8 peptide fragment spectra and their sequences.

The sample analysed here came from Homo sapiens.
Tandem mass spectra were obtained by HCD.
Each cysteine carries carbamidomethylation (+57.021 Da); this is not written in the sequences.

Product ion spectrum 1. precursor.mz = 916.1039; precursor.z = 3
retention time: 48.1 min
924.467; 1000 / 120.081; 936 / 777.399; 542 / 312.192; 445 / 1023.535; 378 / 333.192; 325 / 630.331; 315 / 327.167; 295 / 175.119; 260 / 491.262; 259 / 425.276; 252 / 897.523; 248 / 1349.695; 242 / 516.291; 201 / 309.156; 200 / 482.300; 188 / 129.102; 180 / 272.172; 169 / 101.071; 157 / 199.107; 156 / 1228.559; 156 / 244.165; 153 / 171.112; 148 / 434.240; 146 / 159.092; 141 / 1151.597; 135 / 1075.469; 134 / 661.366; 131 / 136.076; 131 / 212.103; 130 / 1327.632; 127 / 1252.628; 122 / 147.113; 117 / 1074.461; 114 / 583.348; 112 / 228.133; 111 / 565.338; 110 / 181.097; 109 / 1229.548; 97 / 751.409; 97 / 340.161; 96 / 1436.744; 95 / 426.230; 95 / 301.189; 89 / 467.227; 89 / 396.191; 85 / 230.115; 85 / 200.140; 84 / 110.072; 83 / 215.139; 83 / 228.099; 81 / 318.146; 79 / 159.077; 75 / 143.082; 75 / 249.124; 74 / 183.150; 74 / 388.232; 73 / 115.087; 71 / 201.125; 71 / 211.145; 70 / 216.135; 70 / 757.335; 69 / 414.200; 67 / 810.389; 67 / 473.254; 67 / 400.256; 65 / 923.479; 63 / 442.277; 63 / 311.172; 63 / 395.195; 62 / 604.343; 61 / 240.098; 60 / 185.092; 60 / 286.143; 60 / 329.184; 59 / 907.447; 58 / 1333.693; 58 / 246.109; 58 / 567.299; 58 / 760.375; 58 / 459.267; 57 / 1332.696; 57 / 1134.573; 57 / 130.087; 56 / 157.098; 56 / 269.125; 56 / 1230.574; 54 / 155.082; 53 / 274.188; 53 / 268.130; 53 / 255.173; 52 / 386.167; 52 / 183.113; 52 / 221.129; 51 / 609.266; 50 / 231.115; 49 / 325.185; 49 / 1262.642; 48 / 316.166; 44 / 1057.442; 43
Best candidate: AASGPNQMSFTFASPTQVFFNGANVR, 0.99
Modified residues: none
Elemental formula: C122H180N34O37S
Share of listed intensity explained: 56%
Protein: ATP synthase F(1) complex subunit delta, mitochondrial (ATP5F1D, P30049)
Peak assignments:
  101.071 imm. Q
  115.087 a2
  120.081 imm. F
  143.082 b2
  155.082 internal GP
  157.098 internal SP-CO
  159.077 internal AS
  171.112 internal PT-CO
  175.119 y1
  181.097 internal PT-H2O
  185.092 internal SP
  199.107 internal PT
  200.140 internal QV-CO
  212.103 b3-H2O
  221.129 internal FT-CO
  228.133 internal QV
  230.115 b3
  231.115 internal FT-H2O
  249.124 internal FT
  269.125 b4-H2O
  274.188 y2
  309.156 internal PTQ-H2O
  311.172 internal TQV-H2O
  327.167 internal PTQ
  329.184 internal TQV
  340.161 internal PNQ
  388.232 y3
  396.191 internal FTF
  414.200 internal SPTQ
  459.267 y4
  467.227 internal FTFA
  516.291 y5
  609.266 b7-NH3
  630.331 y6
  757.335 b8
  760.375 y7-NH3
  777.399 y7
  907.447 y8-NH3
  924.467 y8
  1023.535 y9
  1074.461 b11-H2O
  1075.469 b11-H2O 13C
  1134.573 y10-NH3
  1151.597 y10
  1349.695 y12
  1436.744 y13

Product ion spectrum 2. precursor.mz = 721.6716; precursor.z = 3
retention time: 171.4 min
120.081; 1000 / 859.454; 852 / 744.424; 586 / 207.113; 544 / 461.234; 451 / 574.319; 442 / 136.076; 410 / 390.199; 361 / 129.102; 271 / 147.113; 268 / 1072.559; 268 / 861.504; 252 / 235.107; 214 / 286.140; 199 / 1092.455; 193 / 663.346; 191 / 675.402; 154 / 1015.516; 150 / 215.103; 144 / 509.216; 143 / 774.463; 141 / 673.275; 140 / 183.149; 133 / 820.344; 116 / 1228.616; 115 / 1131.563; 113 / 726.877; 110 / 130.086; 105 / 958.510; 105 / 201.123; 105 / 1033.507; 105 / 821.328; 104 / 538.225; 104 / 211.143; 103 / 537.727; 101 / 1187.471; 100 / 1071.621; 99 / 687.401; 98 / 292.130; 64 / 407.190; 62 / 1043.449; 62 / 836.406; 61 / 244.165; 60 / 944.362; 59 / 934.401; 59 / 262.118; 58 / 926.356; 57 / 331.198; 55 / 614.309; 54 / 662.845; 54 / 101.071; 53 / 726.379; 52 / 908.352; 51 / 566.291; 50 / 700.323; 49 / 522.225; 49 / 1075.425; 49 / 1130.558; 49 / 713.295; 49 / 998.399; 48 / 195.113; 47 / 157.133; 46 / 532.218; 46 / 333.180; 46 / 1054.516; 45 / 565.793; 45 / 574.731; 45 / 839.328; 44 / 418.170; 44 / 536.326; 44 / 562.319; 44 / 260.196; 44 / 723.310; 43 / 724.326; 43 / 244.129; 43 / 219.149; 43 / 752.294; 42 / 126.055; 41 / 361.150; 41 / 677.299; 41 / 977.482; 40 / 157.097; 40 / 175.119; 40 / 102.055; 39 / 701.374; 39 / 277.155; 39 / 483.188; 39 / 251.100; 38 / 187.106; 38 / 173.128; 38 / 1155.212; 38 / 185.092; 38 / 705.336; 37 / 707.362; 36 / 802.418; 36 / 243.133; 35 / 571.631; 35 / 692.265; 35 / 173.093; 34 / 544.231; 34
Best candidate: SFGSGGGYGSSFGGVDGLLAGGEK, 0.99
Modified residues: none
Elemental formula: C94H139N25O34
Share of listed intensity explained: 59%
Protein: Keratin, type I cytoskeletal 17 (KRT17, Q04695)
Peak assignments:
  102.055 imm. E
  120.081 imm. F
  129.102 y1-H2O
  130.086 y1-NH3
  136.076 imm. Y
  147.113 y1
  157.097 internal GV
  187.106 internal VD-CO
  207.113 a2
  215.103 internal VD
  235.107 b2
  262.118 internal FGG
  286.140 internal DGL
  292.130 b3
  333.180 y3
  361.150 b4-H2O
  390.199 y4
  418.170 b5-H2O
  461.234 y5
  532.218 b7-H2O
  574.319 y6
  687.401 y7
  713.295 b8
  744.424 y8
  752.294 b9-H2O
  839.328 b10-H2O
  859.454 y9
  926.356 b11-H2O
  944.362 b11
  958.510 y10
  1072.559 y12
  1187.471 b14-H2O

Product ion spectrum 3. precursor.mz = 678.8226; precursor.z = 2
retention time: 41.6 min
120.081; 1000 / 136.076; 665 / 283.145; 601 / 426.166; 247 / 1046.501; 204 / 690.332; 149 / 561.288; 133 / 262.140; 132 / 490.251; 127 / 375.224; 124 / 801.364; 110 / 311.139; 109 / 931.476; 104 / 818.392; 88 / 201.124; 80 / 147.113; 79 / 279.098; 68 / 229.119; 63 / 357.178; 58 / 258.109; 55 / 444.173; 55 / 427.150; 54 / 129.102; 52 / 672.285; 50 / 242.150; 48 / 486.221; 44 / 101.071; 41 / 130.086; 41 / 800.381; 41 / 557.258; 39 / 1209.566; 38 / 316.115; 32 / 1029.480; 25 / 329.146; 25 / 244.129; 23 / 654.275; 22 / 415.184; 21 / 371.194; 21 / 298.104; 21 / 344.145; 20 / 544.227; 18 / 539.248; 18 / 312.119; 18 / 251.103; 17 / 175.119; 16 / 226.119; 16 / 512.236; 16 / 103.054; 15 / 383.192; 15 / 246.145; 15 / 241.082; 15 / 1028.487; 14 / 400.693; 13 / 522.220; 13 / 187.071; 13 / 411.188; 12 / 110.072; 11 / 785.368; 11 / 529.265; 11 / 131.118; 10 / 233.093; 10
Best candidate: FYDLQEADLDK, 0.99
Modified residues: none
Elemental formula: C61H89N13O22
Share of listed intensity explained: 93%
Protein: 2-oxoglutarate dehydrogenase-like, mitochondrial (OGDHL, Q9ULD0)
Peak assignments:
  101.071 imm. Q
  120.081 imm. F
  129.102 y1-H2O
  130.086 y1-NH3
  136.076 imm. Y
  147.113 y1
  187.071 internal AD
  201.124 internal DL-CO
  229.119 internal DL
  242.150 internal LQ
  244.129 y2-H2O
  251.103 internal YD-CO
  258.109 internal QE
  262.140 y2
  279.098 internal YD
  283.145 a2
  298.104 internal EAD-H2O
  311.139 b2
  316.115 internal EAD
  329.146 internal QEA
  344.145 internal DLD
  357.178 internal DLQ
  371.194 internal LQE
  375.224 y3
  400.693 y7-H2O++
  415.184 internal ADLD
  426.166 b3
  444.173 internal QEAD
  486.221 internal DLQE
  490.251 y4
  539.248 b4
  561.288 y5
  690.332 y6
  800.381 y7-H2O
  801.364 y7-NH3
  818.392 y7
  931.476 y8
  1028.487 y9-H2O
  1029.480 y9-NH3
  1046.501 y9
  1209.566 y10

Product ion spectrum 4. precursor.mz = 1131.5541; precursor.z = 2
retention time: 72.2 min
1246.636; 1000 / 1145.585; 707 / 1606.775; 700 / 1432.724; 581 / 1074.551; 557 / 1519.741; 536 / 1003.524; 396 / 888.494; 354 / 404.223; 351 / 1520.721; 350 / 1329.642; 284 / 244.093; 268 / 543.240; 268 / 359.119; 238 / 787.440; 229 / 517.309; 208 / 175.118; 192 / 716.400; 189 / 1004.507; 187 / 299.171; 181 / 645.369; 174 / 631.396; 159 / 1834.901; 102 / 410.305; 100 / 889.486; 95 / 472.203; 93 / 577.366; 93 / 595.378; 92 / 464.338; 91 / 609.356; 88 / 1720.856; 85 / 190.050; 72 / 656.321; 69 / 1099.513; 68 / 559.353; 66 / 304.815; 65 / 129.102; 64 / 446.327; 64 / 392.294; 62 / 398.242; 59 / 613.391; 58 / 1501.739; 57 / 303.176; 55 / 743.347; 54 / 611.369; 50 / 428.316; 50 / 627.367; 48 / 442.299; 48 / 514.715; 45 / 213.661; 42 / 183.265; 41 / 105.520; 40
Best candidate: ALNEDLSSWTAADTAAQITQR, 0.99
Modified residues: none
Elemental formula: C95H152N28O36
Share of listed intensity explained: 75%
Peak assignments:
  175.118 y1
  244.093 internal NE
  299.171 b3
  303.176 y2
  359.119 internal NED
  404.223 y3
  472.203 internal LNED
  517.309 y4
  543.240 b5
  645.369 y5
  656.321 b6
  716.400 y6
  743.347 b7
  787.440 y7
  888.494 y8
  1003.524 y9
  1074.551 y10
  1099.513 b10-H2O
  1145.585 y11
  1246.636 y12
  1432.724 y13
  1501.739 y14-H2O
  1519.741 y14
  1606.775 y15
  1834.901 y17

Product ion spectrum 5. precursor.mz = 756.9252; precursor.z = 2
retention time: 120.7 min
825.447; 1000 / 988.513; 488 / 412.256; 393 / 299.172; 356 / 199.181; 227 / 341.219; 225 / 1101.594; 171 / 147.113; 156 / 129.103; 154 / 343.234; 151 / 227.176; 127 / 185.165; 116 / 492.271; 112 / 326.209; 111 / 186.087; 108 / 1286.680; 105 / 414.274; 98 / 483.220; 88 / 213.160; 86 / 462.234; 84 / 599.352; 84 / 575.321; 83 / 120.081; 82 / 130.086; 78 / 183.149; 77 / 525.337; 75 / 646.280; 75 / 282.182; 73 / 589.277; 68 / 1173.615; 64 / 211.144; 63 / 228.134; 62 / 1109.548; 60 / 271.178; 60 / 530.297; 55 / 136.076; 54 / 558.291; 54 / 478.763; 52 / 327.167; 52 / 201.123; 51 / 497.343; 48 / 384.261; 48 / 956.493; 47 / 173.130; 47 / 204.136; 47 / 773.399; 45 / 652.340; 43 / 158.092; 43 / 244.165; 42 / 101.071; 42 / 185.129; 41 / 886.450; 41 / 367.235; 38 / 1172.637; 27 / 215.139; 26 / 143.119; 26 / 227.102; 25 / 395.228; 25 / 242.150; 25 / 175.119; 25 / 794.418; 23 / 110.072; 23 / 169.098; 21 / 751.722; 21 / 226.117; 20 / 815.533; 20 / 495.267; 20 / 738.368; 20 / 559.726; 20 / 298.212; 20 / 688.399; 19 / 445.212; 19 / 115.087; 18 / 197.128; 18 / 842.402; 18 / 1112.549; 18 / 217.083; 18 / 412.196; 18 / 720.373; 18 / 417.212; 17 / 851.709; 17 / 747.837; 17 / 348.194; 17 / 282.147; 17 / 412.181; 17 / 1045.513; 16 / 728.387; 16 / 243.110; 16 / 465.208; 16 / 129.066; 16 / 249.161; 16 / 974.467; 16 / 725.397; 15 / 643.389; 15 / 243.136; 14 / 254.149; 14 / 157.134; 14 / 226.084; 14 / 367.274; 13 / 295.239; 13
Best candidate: LINALYPEGQAPVK, 0.99
Modified residues: none
Elemental formula: C70H113N17O20
Share of listed intensity explained: 67%
Protein: Transgelin-2 (TAGLN2, P37802)
Peak assignments:
  101.071 imm. Q
  129.103 y1-H2O
  130.086 y1-NH3
  136.076 imm. Y
  147.113 y1
  157.134 internal AL-CO
  158.092 internal NA-CO
  169.098 internal AP
  185.129 internal AL
  186.087 internal NA
  197.128 internal PV
  199.181 a2
  227.102 internal PE
  227.176 b2
  228.134 internal IN
  299.172 internal INA
  326.209 y3-NH3
  341.219 b3
  343.234 y3
  348.194 internal ALY
  384.261 a4
  395.228 b4-NH3
  412.181 internal PEGQ
  412.256 b4
  414.274 y4
  462.234 internal NALY
  483.220 internal PEGQA
  497.343 a5
  525.337 b5
  599.352 y6
  688.399 b6
  825.447 y8
  988.513 y9
  1101.594 y10
  1172.637 y11
  1286.680 y12

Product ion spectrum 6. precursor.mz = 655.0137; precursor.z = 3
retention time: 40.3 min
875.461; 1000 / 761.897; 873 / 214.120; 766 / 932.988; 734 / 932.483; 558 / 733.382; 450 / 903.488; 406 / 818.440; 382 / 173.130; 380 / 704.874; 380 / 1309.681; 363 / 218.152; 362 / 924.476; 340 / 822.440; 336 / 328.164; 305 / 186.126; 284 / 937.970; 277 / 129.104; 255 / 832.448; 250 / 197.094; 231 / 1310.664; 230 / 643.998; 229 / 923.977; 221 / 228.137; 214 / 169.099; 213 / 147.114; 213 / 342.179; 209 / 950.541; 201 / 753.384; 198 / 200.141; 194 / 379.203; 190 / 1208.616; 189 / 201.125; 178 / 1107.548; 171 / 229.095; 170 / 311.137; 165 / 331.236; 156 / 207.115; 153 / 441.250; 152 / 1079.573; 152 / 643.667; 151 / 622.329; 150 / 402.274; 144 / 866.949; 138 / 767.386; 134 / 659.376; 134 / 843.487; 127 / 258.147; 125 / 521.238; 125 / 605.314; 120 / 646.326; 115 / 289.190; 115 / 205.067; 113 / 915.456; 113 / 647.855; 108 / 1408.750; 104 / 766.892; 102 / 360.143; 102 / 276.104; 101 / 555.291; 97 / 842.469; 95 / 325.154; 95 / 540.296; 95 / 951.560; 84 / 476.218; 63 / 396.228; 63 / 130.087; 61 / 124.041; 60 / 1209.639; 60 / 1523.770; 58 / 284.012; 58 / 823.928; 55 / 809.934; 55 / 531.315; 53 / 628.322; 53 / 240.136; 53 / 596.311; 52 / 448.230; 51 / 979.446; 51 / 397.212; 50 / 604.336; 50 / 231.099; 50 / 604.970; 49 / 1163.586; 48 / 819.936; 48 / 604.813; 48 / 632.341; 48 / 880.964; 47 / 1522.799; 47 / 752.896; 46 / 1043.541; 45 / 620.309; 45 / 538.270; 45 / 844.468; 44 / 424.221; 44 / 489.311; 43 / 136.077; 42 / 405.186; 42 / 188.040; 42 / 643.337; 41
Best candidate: VNNLNVTEEKYQEALAK, 0.99
Modified residues: none
Elemental formula: C85H139N23O30
Share of listed intensity explained: 66%
Protein: Superoxide dismutase [Mn], mitochondrial (SOD2, P04179)
Peak assignments:
  129.104 y1-H2O
  130.087 y1-NH3
  136.077 imm. Y
  147.114 y1
  186.126 a2
  197.094 b2-NH3
  200.141 y2-H2O
  201.125 y2-NH3
  214.120 b2
  218.152 y2
  228.137 internal NL
  229.095 internal NN
  231.099 internal TE
  240.136 internal EK-H2O
  258.147 internal EK
  311.137 b3-NH3
  328.164 b3
  331.236 y3
  342.179 internal NNL
  360.143 internal TEE
  402.274 y4
  424.221 b4-NH3
  441.250 b4
  531.315 y5
  538.270 b5-NH3
  540.296 y9++
  555.291 b5
  596.311 y10-NH3++
  604.813 y10++
  646.326 y11-H2O++
  659.376 y6
  704.874 y12++
  752.896 y13-H2O++
  753.384 y13-NH3++
  761.897 y13++
  809.934 y14-NH3++
  818.440 y14++
  822.440 y7
  866.949 y15-NH3++
  875.461 y15++
  923.977 y16-NH3++
  924.476 y16-NH3++ 13C
  932.483 y16++
  932.988 y16++ 13C
  950.541 y8
  1079.573 y9
  1208.616 y10
  1309.681 y11
  1408.750 y12
  1522.799 y13

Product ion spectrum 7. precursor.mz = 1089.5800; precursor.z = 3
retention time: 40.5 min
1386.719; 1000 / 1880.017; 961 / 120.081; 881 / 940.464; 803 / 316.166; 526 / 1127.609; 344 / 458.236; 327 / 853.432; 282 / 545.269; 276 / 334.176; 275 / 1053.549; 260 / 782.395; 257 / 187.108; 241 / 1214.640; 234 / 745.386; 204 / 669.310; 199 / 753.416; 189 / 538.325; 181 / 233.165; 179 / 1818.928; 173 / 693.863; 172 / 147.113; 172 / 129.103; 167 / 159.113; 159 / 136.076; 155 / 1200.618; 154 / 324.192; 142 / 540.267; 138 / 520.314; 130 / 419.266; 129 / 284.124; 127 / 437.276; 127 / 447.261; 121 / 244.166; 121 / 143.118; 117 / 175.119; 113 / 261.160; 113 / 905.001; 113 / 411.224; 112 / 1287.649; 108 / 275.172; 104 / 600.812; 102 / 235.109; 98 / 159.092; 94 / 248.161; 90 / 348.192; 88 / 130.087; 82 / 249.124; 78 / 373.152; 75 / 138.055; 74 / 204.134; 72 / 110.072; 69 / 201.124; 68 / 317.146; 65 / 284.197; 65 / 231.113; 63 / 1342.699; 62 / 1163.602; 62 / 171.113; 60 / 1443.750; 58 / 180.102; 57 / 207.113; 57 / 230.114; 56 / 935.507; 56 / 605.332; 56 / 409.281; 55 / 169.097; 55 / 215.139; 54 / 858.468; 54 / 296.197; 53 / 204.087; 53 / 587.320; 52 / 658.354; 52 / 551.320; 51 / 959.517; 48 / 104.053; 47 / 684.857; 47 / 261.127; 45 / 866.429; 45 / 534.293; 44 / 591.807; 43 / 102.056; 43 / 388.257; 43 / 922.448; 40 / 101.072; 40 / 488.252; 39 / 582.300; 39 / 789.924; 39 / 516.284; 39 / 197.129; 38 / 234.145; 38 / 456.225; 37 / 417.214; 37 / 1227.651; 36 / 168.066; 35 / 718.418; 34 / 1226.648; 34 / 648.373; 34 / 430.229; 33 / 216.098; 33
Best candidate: [Acetyl]-LEDLRQGLLPVLESFKVSFLSALEEYTK, 0.90
Modified residues: acetylation on the N-terminus
Elemental formula: C151H240N34O46
Share of listed intensity explained: 47%
Protein: Apolipoprotein A-I (APOA1, P02647)
Peak assignments:
  101.072 imm. Q
  102.056 imm. E
  120.081 imm. F
  129.103 y1-H2O
  130.087 y1-NH3
  136.076 imm. Y
  147.113 y1
  248.161 y2
  284.197 internal GLL
  316.166 internal VSF-H2O
  334.176 internal VSF
  348.192 internal SFL
  411.224 y3
  447.261 internal VSFL
  540.267 y4
  591.807 y10-H2O++
  600.812 y10++
  669.310 y5
  684.857 y12-H2O++
  693.863 y12++
  782.395 y6
  853.432 y7
  922.448 y8-H2O
  940.464 y8
  1053.549 y9
  1200.618 y10
  1287.649 y11
  1386.719 y12

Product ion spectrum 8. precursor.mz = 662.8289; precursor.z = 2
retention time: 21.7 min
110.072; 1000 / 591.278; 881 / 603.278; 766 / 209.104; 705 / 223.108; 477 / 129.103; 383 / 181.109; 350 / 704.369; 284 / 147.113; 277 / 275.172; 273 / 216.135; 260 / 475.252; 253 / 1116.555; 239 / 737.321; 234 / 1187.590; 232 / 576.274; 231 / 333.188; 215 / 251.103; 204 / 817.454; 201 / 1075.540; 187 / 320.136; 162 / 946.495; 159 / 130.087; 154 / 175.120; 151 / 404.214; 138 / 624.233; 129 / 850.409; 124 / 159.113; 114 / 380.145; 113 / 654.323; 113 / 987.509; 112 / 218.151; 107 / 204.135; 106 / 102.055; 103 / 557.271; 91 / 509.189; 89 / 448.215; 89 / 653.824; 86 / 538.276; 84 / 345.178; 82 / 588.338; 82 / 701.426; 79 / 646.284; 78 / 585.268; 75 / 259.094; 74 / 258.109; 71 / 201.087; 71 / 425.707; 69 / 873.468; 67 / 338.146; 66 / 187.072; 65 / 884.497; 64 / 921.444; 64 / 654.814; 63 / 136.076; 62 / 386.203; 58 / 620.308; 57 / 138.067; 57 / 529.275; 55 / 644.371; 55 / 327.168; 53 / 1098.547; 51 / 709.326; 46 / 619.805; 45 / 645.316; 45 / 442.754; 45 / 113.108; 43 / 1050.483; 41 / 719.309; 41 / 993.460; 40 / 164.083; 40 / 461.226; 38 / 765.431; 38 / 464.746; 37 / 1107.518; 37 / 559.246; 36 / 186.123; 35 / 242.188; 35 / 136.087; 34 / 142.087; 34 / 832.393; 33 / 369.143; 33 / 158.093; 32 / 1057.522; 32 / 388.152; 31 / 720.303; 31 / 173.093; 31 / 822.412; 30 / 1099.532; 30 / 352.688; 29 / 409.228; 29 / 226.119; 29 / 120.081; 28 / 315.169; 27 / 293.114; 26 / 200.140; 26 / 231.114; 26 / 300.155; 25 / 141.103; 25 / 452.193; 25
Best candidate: HAENGDLIAEGAK, 0.99
Modified residues: none
Elemental formula: C55H89N17O21
Share of listed intensity explained: 50%
Protein: Dihydropyrimidinase (DPYS, Q14117)
Peak assignments:
  102.055 imm. E
  110.072 imm. H
  129.103 y1-H2O
  130.087 y1-NH3
  147.113 y1
  173.093 internal AE-CO
  181.109 a2
  187.072 internal EG
  200.140 y2-H2O
  201.087 internal AE
  209.104 b2
  218.151 y2
  258.109 internal AEG
  275.172 y3
  320.136 b3-H2O
  338.146 b3
  386.203 y4-H2O
  404.214 y4
  425.707 b8++
  452.193 b4
  461.226 b9++
  475.252 y5
  588.338 y6
  624.233 b6
  653.824 parent-H2O++
  654.323 parent-NH3++
  701.426 y7
  709.326 a7
  719.309 b7-H2O
  720.303 b7-NH3
  737.321 b7
  822.412 a8
  832.393 b8-H2O
  850.409 b8
  873.468 y9
  921.444 b9
  987.509 y10
  1050.483 b10
  1098.547 y11-H2O
  1099.532 y11-NH3
  1107.518 b11
  1116.555 y11
  1187.590 y12